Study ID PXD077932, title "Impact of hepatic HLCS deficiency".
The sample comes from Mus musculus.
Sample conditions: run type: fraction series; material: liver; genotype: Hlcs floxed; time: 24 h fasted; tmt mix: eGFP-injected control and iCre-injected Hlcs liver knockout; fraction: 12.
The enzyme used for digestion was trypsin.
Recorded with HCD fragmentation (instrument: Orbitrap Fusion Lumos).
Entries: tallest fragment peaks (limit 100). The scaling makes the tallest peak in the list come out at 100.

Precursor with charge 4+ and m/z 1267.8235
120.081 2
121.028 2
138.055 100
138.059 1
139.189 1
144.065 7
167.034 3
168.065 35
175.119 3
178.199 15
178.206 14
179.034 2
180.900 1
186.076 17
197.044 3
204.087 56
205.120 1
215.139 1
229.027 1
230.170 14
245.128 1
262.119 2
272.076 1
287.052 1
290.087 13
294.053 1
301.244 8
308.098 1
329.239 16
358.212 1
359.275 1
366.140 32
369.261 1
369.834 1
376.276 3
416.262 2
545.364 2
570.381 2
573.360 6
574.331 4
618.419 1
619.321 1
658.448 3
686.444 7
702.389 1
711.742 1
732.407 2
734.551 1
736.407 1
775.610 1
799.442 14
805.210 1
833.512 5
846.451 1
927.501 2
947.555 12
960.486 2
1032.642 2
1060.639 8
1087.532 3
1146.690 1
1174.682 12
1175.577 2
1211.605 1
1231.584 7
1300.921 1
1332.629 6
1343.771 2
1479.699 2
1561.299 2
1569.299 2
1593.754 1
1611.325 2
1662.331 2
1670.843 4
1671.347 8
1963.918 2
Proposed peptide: (tmt)-VPFIFNINPATTN(HexNAc4Hex5NeuGc1)FTGSC(cam)QPQSAQLR with an M+1 precursor
How sure: 90%
Other contenders: none
PTMs: a TMT 6/10/11-plex tag on the N-terminus, an N-glycan of composition HexNAc4Hex5NeuGc1 on N13 and carbamidomethylation on C18
Share of listed intensity explained: 84%
Cleavages seen: 18 of 25
Source protein: Lysosome-associated membrane glycoprotein 2 (Lamp2, P17047)
Protein positions: 253-278
Stretches of unproven order: P2-F3, P9-T12, G16-S17, S22-A23, Q24-L25
Fragment matches: y1 (175.119), y3 (416.262), y5 (574.331), y6 (702.389), y7 (799.442), y8 (927.501), y9 (1087.532), y11 (1231.584), y12 (1332.629), y13 (1479.699), y14 (1593.754), y18 (1963.918), b1 (329.239), b3 (573.360), b4 (686.444), b5 (833.512), b6 (947.555), b7 (1060.639), b8 (1174.682), a1 (301.244), a3 (545.364), a4 (658.448), a7 (1032.642), a8 (1146.690), ox HexNAc fragment (138.055), ox HexNAc fragment (144.065), ox HexNAc-2H2O (168.065), ox HexNAc-H2O (186.076), ox HexNAc (204.087), ox NeuGc-H2O (290.087), ox NeuGc (308.098), ox HexHexNAc (366.140), Y0²⁺ (1569.299), Y1²⁺ (1670.843), int(PF) (245.128), int(FN) (262.119), int(PFI) (358.212), int(PFIFN) (619.321), int(PFIFNI) (732.407), immonium F (120.081), intact tag (230.170), Y1²⁺ M+1 (1671.347)